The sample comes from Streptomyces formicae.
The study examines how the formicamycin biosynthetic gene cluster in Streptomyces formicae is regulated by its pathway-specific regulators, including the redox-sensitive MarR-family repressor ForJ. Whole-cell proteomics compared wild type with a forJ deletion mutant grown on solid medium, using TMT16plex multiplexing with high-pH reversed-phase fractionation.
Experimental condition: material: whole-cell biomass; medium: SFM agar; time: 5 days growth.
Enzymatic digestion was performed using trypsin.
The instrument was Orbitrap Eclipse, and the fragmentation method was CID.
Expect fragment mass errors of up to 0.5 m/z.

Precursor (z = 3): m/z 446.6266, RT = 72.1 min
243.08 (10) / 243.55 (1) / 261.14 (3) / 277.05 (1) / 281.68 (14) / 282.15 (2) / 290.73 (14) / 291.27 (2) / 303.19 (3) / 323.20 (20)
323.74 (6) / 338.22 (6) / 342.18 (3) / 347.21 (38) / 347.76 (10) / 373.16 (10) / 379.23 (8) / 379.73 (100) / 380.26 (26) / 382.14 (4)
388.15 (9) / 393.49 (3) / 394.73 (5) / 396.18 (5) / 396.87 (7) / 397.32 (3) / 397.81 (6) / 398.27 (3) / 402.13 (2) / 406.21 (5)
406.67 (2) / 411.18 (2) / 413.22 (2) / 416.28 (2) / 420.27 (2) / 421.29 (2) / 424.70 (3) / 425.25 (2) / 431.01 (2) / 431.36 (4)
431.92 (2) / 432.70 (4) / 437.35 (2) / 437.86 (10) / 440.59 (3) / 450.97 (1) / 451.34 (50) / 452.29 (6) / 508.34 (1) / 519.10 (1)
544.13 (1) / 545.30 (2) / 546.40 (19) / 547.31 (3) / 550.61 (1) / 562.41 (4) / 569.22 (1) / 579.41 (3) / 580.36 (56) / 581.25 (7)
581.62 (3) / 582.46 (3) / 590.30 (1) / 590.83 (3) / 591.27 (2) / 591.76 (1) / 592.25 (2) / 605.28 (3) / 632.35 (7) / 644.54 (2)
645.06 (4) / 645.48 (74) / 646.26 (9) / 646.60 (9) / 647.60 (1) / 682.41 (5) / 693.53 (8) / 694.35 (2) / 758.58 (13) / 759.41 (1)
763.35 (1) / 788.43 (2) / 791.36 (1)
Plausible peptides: {"(+304.21)-GIAVLEK(+304.21)": "99%"}
PTMs: a TMTpro tag on the N-terminus and a TMTpro tag on K7 | Elemental formula: C49[13C]14H110N10[15N]4O16 | Intensity explained: 62% | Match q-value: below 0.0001 | Protein: Orotidine 5'-phosphate decarboxylase (pyrF, A0ABY3WRN6) | Position in protein: 79-85 | Observed mass: 1336.858 Da | Residues the ladder does not order: G1-A3
Peaks accounted for: 290.73 -> y2^2 | 323.20 -> b4^2 | 347.21 -> y3^2 | 379.73 -> b5^2 | 396.87 -> y4^2 | 451.34 -> y1 | 452.29 -> y1 M+1 | 546.40 -> b3 | 547.31 -> b3 M+1 | 562.41 -> y2-H2O | 580.36 -> y2 | 581.25 -> y2 M+1 | 645.48 -> b4 | 693.53 -> y3 | 694.35 -> y3 M+1 | 758.58 -> b5 | 759.41 -> b5 M+1